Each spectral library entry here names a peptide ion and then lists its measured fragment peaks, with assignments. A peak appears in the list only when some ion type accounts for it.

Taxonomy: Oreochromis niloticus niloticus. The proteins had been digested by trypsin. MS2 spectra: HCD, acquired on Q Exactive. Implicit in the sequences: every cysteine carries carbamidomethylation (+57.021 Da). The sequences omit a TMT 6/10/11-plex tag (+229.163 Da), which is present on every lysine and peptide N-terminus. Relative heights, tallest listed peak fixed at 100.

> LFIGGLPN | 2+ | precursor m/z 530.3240
[120.081, 21] [F immonium]
[133.061, 16] [y1]
[213.087, 25] [y2-NH3]
[230.113, 100] [y2]
[230.170, 39] [intact tag]
[315.259, 11] [a1]
[343.254, 29] [b1]
[462.328, 5] [a2]
[490.322, 29] [b2]
[575.412, 4] [a3]
[603.406, 13] [b3]
[660.428, 17] [b4]
[689.455, 5] [a5]
[717.450, 48] [b5]
[802.538, 16] [a6]
[830.535, 7] [b6]
Chance of being right: 99%

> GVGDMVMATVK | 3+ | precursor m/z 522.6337
[104.053, 84] [M immonium]
[145.097, 5] [internal AT-CO]
[173.092, 5] [internal AT]
[175.090, 8] [internal MA-CO]
[203.085, 6] [internal MA]
[230.171, 34] [intact tag]
[376.276, 91] [y1]
[386.261, 6] [b2]
[475.345, 38] [y2]
[558.310, 100] [b4]
[576.393, 39] [y3]
[629.420, 9] [y4-H2O]
[647.431, 26] [y4]
[661.356, 7] [a5]
[689.351, 81] [b5]
[778.472, 12] [y5]
[788.419, 53] [b6]
[919.460, 7] [b7]
Chance of being right: 99%

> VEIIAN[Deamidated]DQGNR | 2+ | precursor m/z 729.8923
[112.087, 6] [R-NH3 immonium]
[158.093, 8] [y1-NH3]
[175.119, 31] [y1]
[230.170, 100] [intact tag]
[272.136, 8] [y2-NH3]
[301.244, 23] [a1]
[329.239, 32] [b1]
[346.183, 5] [y3]
[430.287, 8] [a2]
[456.233, 7] [y4-H2O]
[457.216, 9] [y4-NH3]
[458.282, 51] [b2]
[474.243, 80] [y4]
[543.370, 7] [a3]
[571.367, 32] [b3]
[589.270, 63] [y5]
[684.451, 28] [b4]
[687.272, 5] [y6-NH3]
[704.298, 20] [y6]
[721.382, 5] [prec-NH3++]
[755.489, 15] [b5]
[775.336, 11] [y7]
[870.514, 23] [b6]
[888.418, 8] [y8]
[985.542, 23] [b7]
[1001.503, 8] [y9]
[1130.542, 14] [y10]
Chance of being right: 99%